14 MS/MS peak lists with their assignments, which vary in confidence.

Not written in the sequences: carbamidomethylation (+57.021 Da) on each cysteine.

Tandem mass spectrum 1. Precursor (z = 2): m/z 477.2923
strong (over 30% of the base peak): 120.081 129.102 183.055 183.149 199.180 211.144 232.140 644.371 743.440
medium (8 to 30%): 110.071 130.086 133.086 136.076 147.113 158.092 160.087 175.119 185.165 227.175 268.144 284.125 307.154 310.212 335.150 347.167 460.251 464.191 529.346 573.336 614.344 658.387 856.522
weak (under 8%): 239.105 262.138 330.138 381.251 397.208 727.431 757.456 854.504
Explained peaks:
y5: 644.371
y1: 175.119
b3: 310.212
y4: 529.346
y1-NH3: 158.092
y7: 854.504
y6: 757.456
Rank 1: VPLDQLLR
Confidence: fairly high, 90%
Cleavages seen: 5 of 7
Probable second peptide in the scan: PLVALLDGR (2+), giving b2 211.144, y2 232.140, y3 347.167, b4 381.251, y4 460.251, y5 573.336, y7 743.440, y8 856.522

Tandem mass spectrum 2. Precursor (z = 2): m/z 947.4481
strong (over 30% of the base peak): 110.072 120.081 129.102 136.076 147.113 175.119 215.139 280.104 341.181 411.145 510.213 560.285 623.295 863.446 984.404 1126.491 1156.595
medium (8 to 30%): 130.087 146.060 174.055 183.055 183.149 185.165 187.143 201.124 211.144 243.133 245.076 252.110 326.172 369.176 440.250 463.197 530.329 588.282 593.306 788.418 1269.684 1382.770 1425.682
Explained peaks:
Imm-Y: 136.076
a2: 215.139
y1-H2O: 129.102
y1: 147.113
b2: 243.133
y1-NH3: 130.087
y7: 788.418
y5: 530.329
Rank 1: LEDEDYDLIEENLGVK
Confidence: fairly high, 90%
Cleavages seen: 4 of 15

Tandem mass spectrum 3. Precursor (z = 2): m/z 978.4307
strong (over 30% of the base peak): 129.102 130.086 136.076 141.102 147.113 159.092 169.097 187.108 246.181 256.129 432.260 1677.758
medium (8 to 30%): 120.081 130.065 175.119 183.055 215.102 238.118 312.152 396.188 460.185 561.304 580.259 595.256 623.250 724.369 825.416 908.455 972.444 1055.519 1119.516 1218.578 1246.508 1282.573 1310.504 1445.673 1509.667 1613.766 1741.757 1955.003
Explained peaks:
PA internal: 169.097
PA-CO internal: 141.102
Imm-W: 159.092
y1: 147.113
a2: 187.108
PAS internal: 256.129
y3: 432.260
y2: 246.181
y14-CH4SO: 1677.758
y1-NH3: 130.086
Imm-Y: 136.076
y1-H2O: 129.102
b3: 312.152
y8-CH4SO: 1055.519
y9-CH4SO: 1218.578
y12-CH4SO: 1509.667
y6: 825.416
y14: 1741.757
PASGM[Oxidation] internal: 460.185
y9: 1282.573
y4: 561.304
y7-CH4SO: 908.455
y7: 972.444
y8: 1119.516
y5: 724.369
b2: 215.102
PASGM[Oxidation]Y internal: 623.250
Imm-F: 120.081
PAS-H2O internal: 238.118
Rank 1: DVPASGM[Oxidation]YFM[Oxidation]TYEWVK
Confidence: high, 99%
Cleavages seen: 11 of 15

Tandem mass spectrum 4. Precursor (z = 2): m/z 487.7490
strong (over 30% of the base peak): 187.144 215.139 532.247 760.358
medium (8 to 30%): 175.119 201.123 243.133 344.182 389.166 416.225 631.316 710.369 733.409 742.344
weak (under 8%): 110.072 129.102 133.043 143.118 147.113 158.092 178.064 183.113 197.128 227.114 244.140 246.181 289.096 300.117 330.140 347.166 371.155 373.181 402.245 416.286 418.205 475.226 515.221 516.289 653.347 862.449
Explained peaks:
a2: 187.144
b2: 215.139
y6: 532.247
y8: 760.358
y7: 631.316
y1: 175.119
b3: 344.182
LE internal: 243.133
y8-H2O: 742.344
y5: 475.226
y3: 347.166
b2-H2O: 197.128
y1-NH3: 158.092
y3-NH3: 330.140
y6-NH3: 515.221
y4: 418.205
Rank 1: TLEVGGAGDR
Confidence: high, 99%
Cleavages seen: 7 of 9

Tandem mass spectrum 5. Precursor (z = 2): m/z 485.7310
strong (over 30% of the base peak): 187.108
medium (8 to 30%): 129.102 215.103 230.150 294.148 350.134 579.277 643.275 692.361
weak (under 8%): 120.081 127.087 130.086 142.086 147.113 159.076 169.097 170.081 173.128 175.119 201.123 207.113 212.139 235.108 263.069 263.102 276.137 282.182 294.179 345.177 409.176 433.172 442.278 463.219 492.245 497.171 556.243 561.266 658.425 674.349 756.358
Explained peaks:
a2: 187.108
b2: 215.103
y5-CH4SO: 579.277
y2: 294.148
y6-CH4SO: 692.361
y5: 643.275
y2-CH4SO: 230.150
y1-H2O: 129.102
SFD internal: 350.134
y6: 756.358
y3-CH4SO: 345.177
Imm-F: 120.081
y3: 409.176
y4: 556.243
y4-CH4SO: 492.245
IS internal: 201.123
y1: 147.113
IS-CO internal: 173.128
SF internal: 235.108
SF-CO internal: 207.113
DM[Oxidation] internal: 263.069
ISFD internal: 463.219
y1-NH3: 130.086
y2-H2O: 276.137
SFDM[Oxidation] internal: 497.171
FD internal: 263.102
Rank 1: DVISFDM[Oxidation]K
Confidence: high, 99%
Cleavages seen: 6 of 7

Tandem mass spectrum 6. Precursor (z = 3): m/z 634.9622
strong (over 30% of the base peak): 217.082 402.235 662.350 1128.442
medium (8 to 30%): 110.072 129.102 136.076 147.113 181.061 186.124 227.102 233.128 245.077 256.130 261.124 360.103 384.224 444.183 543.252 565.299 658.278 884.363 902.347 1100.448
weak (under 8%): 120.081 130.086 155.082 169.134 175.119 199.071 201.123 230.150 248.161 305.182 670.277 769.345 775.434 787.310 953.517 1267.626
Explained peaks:
y4: 402.235
y6: 662.350
a2: 217.082
b10: 1128.442
b8: 902.347
b2: 245.077
b3: 360.103
PY-CO internal: 233.128
PGT internal: 256.130
y1-H2O: 129.102
y4-H2O: 384.224
a10: 1100.448
y1: 147.113
Imm-Y: 136.076
GRDD internal: 444.183
PE internal: 227.102
y5: 565.299
PY internal: 261.124
y2: 248.161
y3: 305.182
y1-NH3: 130.086
y2-H2O: 230.150
PG internal: 155.082
y7: 775.434
Rank 1: DEDVGRDDPEIPYPGTK
Confidence: high, 99%
Cleavages seen: 10 of 16

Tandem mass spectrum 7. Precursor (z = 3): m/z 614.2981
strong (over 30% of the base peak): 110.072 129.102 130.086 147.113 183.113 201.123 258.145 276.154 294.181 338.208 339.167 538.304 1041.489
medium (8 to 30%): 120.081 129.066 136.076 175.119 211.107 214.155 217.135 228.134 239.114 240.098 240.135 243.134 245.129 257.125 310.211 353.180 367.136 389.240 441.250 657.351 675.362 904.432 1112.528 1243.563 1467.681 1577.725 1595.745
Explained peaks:
y1: 147.113
a2: 201.123
y1-H2O: 129.102
y4: 538.304
Imm-H: 110.072
y8: 1041.489
y1-NH3: 130.086
y2: 294.181
b3-H2O: 339.167
y10: 1243.563
y9: 1112.528
b2-H2O: 211.107
PF internal: 245.129
PF-CO internal: 217.135
y7: 904.432
QQ internal: 257.125
Imm-F: 120.081
y12-NH3: 1467.681
y5: 675.362
y13-NH3: 1595.745
VQ internal: 228.134
y3: 441.250
HND internal: 367.136
Rank 1: EVQQIMAHNDHPFFK
Confidence: high, 99%
Cleavages seen: 9 of 14

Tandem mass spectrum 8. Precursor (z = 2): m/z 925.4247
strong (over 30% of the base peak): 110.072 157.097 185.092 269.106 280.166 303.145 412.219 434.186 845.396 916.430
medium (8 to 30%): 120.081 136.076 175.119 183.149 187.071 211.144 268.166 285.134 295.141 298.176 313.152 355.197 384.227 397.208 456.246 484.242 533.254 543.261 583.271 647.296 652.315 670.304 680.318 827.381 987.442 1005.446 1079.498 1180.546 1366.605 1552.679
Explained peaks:
y2: 303.145
Imm-H: 110.072
y7: 845.396
b2: 185.092
a2: 157.097
y8: 916.430
b3-H2O: 280.166
PTNV internal: 412.219
y3: 434.186
MH internal: 269.106
PL-CO internal: 183.149
b3: 298.176
b4: 355.197
PTNVMH internal: 680.318
y14: 1552.679
Imm-F: 120.081
PL internal: 211.144
y10: 1180.546
PTN internal: 313.152
y12: 1366.605
y2-H2O: 285.134
PLGE internal: 397.208
b5: 484.242
y5: 647.296
y9: 1079.498
PTNVM internal: 543.261
PLG internal: 268.166
b10: 1005.446
GE internal: 187.071
y7-H2O: 827.381
Imm-Y: 136.076
a5: 456.246
PLGEGE internal: 583.271
b7: 670.304
PTN-H2O internal: 295.141
b10-H2O: 987.442
y4: 533.254
Rank 1: SPLGEGETYAPTNVMHF
Confidence: high, 99%
Cleavages seen: 12 of 16

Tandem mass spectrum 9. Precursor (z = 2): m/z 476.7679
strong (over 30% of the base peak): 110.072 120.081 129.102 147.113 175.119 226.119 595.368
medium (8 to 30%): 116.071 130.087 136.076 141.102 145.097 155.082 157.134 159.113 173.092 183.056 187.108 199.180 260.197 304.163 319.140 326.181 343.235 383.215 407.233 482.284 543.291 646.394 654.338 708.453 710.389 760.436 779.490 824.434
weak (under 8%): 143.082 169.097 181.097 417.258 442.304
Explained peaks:
y1-H2O: 129.102
b2-NH3: 226.119
y1: 147.113
Imm-F: 120.081
y1-NH3: 130.087
y7-CH4SO: 760.436
GFV internal: 304.163
y6-CH4SO: 646.394
NGF internal: 319.140
y3-CH4SO: 343.235
y3: 407.233
y7: 824.434
y6: 710.389
y2: 260.197
y4-CH4SO: 442.304
Rank 1: KNGFVM[Oxidation]LK
Confidence: high, 99%
Cleavages seen: 5 of 7

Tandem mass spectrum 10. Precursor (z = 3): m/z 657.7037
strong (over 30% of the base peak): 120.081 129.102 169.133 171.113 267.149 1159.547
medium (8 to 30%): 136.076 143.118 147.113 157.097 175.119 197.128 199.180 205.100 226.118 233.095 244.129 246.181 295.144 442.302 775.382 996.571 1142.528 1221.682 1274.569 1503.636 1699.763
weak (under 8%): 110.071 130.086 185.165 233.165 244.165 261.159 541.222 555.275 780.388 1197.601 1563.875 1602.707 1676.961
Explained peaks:
Imm-F: 120.081
a2: 267.149
y1-H2O: 129.102
b2: 295.144
y4: 442.302
y9: 996.571
y11: 1221.682
y1: 147.113
y2: 246.181
y1-NH3: 130.086
y14: 1563.875
PVDKD internal: 555.275
y15: 1676.961
Rank 1: FFIVDKPQPVDKDPVVK
Confidence: fairly high, 90%
Cleavages seen: 7 of 16

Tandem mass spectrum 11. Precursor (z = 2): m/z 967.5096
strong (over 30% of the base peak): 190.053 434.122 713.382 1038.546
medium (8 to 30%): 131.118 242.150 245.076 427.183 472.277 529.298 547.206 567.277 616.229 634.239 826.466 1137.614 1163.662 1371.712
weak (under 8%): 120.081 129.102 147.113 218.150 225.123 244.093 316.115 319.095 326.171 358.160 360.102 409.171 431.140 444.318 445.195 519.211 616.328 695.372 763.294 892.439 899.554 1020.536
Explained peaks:
y10: 1163.662
b2: 242.150
y2: 218.150
y1: 147.113
b2-NH3: 225.123
y4: 444.318
y1-H2O: 129.102
y8: 899.554
Rank 1: IQDDEAVTYLDNLLLAK
Confidence: fairly high, 90%
Cleavages seen: 6 of 16

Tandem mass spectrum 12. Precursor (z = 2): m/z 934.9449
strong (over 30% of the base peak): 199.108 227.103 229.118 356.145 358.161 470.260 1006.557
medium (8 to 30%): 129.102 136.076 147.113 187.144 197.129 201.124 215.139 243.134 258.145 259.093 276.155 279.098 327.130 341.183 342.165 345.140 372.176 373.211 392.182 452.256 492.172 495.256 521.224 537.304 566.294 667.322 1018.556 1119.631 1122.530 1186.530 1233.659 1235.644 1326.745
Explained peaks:
Imm-Y: 136.076
y1: 147.113
y10: 1186.530
y2: 276.155
b2: 215.139
y10-CH4SO: 1122.530
y1-H2O: 129.102
a2: 187.144
b2-H2O: 197.129
y2-H2O: 258.145
Rank 1: ITPEELSEM[Oxidation]GVYDIEK
Confidence: low, 45%
Other possibilities: LTPEELSEM[Oxidation]GVYDIEK - low, 45%
The sequence fits with Ile and with Leu.

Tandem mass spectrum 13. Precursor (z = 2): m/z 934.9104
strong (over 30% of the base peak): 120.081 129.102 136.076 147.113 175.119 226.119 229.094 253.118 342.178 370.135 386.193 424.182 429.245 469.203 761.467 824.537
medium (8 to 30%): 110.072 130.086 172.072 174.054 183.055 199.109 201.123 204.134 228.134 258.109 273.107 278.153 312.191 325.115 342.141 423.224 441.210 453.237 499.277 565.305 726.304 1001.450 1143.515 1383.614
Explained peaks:
b5: 469.203
b4: 370.135
Imm-F: 120.081
y1-H2O: 129.102
NVQ internal: 342.178
y1: 147.113
y10: 1143.515
a4: 342.141
y1-NH3: 130.086
a5: 441.210
y5: 565.305
y8: 1001.450
y2: 278.153
b7: 726.304
Rank 1: [Gln->pyro-Glu]-QSGNVQEAAECFSSLMK
Confidence: fairly high, 90%
Cleavages seen: 7 of 16

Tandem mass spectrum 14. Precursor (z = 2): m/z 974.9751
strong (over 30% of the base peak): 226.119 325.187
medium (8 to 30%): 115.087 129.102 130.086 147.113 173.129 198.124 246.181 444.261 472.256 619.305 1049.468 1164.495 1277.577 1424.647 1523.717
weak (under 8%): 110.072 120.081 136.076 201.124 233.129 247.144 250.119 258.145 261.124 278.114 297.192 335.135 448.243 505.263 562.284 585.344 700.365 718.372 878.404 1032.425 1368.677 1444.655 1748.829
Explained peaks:
y1: 147.113
y1-H2O: 129.102
y1-NH3: 130.086
b2: 278.114
Imm-H: 110.072
b3: 335.135
Imm-F: 120.081
a2: 250.119
Imm-Y: 136.076
y13: 1368.677
Rank 1: NYGFVHLDASGDVNEAIK
Confidence: low, 60%

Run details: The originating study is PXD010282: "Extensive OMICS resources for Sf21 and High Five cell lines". Species in the dataset: Spodoptera frugiperda and Trichoplusia ni. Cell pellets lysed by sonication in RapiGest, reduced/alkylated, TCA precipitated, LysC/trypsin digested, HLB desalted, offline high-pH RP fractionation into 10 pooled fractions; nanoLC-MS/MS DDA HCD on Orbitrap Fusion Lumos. Peptides were produced with trypsin as the protease. Charge deconvolution was applied to those fragments whose charge was readable.